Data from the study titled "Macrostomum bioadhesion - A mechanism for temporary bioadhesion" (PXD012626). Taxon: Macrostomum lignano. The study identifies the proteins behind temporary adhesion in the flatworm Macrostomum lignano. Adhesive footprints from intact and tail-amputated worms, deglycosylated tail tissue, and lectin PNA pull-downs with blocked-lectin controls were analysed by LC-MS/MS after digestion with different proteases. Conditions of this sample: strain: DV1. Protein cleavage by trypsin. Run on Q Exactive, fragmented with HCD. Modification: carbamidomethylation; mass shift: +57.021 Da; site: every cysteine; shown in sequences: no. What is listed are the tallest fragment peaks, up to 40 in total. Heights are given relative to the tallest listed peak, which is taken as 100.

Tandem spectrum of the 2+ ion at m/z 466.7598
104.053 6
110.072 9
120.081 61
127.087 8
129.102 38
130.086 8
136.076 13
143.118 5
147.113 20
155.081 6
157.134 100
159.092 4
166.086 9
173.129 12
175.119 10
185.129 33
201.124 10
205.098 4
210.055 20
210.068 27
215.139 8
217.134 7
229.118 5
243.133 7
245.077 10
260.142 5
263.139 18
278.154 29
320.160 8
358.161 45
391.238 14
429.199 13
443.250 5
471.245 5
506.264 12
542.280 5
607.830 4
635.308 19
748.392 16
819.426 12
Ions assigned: 147.113 -> y1; 278.154 -> y2; 391.238 -> y3; 506.264 -> y4; 635.308 -> y5; 748.392 -> y6; 819.426 -> y7; 185.129 -> b2; 542.280 -> b5; 129.102 -> y1-H2O; 130.086 -> y1-NH3; 260.142 -> y2-H2O; 157.134 -> a2; 201.124 -> internal DL-CO; 215.139 -> internal IE-CO; 229.118 -> internal DL; 243.133 -> internal IE; 245.077 -> internal ED; 358.161 -> internal IED; 429.199 -> internal AIED; 471.245 -> internal IEDL; 104.053 -> imm(M)
Peptide: LAIEDLMK (confidence 99%)
Modified residues: none; Chemical formula: C41H73N9O13S; Monoisotopic mass: 931.5049 Da; Share of listed intensity explained: 65%; Bond coverage: 7 of 7; Neutral mass: 931.505 Da; Order taken from the database: none